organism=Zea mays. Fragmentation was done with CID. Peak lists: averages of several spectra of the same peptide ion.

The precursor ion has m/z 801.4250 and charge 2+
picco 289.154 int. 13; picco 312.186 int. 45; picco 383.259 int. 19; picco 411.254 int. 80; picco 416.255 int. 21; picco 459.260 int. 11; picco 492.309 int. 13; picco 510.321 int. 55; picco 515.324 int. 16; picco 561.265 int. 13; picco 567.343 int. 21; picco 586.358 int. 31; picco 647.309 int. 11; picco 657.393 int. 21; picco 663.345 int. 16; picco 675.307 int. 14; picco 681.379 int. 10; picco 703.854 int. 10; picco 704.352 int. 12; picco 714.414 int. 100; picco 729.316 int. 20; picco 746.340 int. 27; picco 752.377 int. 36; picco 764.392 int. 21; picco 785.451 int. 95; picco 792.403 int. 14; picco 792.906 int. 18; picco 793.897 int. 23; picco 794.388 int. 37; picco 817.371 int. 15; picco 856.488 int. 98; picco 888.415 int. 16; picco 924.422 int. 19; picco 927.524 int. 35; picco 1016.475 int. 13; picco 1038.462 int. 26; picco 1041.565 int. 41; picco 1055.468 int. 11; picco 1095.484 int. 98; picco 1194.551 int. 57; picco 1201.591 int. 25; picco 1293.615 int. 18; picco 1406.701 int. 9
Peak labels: y(3) at 416.255 | y(4) at 515.324 | b(5) at 561.265 | y(5) at 586.358 | a(6) at 647.309 | y(6) at 657.393 | b(6) at 675.307 | y(7) at 714.414 | b(7)-NH3 at 729.316 | b(7) at 746.340 | y(8) at 785.451 | prec-H2O^2 at 792.403 | prec-NH3^2 at 792.906 | b(8) at 817.371 | y(9) at 856.488 | b(9) at 888.415 | y(10) at 927.524 | b(11) at 1016.475 | y(11) at 1041.565 | y(12) at 1201.591
Top candidate: LSSLC(cam)NAAAGAAVQLR
Probability correct: 99%
Runners-up: none close
Mods: carbamidomethylation on C5; Chemical formula: C66H116N22O22S; Theoretical neutral mass: 1600.8355 Da; Cleavages seen: 10 of 15; Order not shown by the fragments: L1-L4, Q14-R16